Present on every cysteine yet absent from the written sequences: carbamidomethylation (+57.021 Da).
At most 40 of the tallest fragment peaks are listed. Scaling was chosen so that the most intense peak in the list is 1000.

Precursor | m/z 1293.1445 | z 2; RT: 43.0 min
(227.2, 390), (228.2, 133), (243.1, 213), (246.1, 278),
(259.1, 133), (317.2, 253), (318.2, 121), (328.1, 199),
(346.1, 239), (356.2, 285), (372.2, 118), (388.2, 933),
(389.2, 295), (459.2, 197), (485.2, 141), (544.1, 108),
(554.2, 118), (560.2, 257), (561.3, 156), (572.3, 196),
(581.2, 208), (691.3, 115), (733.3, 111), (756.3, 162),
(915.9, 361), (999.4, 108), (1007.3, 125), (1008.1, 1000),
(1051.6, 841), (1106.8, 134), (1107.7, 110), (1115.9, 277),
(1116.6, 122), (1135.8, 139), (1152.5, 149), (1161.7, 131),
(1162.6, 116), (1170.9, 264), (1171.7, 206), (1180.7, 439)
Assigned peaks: [(246.1, "y2 +VK"), (317.2, "y3 +A"), (388.2, "y4 +A"), (560.2, "y6 +GD"), (691.3, "y7 +M"), (915.9, "y17²⁺"), (227.2, "b2 +LL"), (356.2, "b3 +E"), (485.2, "b4 +E"), (572.3, "b5 +S"), (756.3, "b7 +PS"), (1152.5, "b11"), (554.2, "b5-H2O"), (328.1, "a3"), (389.2, "y4 isotope")]
Best match: LLEESPSPALDSEIREQMGDAAVK
Confidence: probable
Modifications: none
Formula: C109H181N29O41S
Precursor error: +2.1 ppm
Backbone bonds with an ion: 11 of 23
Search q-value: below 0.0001
Protein match: Biotin carboxylase 1 (accC1, P49787)
Taxon: Bacillus subtilis
Neutral mass: 2584.274 Da

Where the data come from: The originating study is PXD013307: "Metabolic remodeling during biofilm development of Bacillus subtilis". In terms of species, the sample is from Bacillus subtilis subsp. subtilis NCIB 3610 = ATCC 6051 = DSM 10. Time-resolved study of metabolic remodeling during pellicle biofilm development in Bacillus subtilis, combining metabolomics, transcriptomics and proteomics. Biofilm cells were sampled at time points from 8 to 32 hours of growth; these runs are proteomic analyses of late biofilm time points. Protease: trypsin. Acquired with HCD fragmentation. Fragments were measured at unit resolution, so match them within 0.5 m/z.